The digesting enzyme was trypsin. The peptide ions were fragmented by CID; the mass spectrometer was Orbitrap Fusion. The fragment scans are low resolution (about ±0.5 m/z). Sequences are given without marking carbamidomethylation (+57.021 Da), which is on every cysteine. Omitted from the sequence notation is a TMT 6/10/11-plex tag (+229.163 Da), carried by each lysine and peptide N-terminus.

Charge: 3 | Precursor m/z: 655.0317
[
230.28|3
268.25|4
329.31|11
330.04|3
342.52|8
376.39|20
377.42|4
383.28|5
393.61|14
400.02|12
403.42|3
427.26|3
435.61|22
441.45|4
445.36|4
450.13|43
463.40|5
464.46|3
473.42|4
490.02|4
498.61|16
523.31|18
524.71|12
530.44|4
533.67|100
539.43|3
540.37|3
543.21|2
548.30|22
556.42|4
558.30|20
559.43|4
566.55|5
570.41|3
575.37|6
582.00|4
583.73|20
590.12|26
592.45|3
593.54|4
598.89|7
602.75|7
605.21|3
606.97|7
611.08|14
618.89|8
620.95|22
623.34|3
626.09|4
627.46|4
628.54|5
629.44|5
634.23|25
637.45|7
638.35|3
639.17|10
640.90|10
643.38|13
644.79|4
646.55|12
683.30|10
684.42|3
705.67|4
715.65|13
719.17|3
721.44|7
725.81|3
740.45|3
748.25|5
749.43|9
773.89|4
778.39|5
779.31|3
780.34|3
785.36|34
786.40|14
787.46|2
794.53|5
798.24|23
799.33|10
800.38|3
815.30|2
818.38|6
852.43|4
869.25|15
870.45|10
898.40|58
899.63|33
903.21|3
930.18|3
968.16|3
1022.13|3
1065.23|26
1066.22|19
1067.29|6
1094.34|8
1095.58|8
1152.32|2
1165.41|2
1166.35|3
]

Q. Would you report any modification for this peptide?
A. Yes, the peptide carries oxidation on M12.

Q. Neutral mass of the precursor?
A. 1962.073 Da [(m/z − 1.00728) × 3].

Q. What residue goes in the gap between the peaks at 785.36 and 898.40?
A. The separation is 113.04, consistent with leucine or isoleucine (L/I) at residue mass 113.08.

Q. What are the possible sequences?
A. SQLVQLPVADCM[Oxidation]K (prob. 0.99)

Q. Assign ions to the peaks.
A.
mz,ion
329.31,b4^2
376.39,y1
377.42,y1 M+1
450.13,b6^2
498.61,b7^2
523.31,y2
533.67,y7^2
548.30,b8^2
558.30,b3
559.43,b3 M+1
583.73,b9^2
590.12,y8^2
639.17,b4-H2O
640.90,b10^2
683.30,y3
684.42,y3 M+1
785.36,b5
786.40,b5 M+1
798.24,y4
799.33,y4 M+1
869.25,y5
870.45,y5 M+1
898.40,b6
1065.23,y7
1066.22,y7 M+1

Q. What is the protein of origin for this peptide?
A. Semaphorin-4C (SEMA4C, Q9C0C4), residues 490 to 502.

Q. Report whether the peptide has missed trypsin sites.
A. No missed sites.

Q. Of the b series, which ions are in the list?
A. b3, b4, b5, b6, b7, b8, b9 and b10.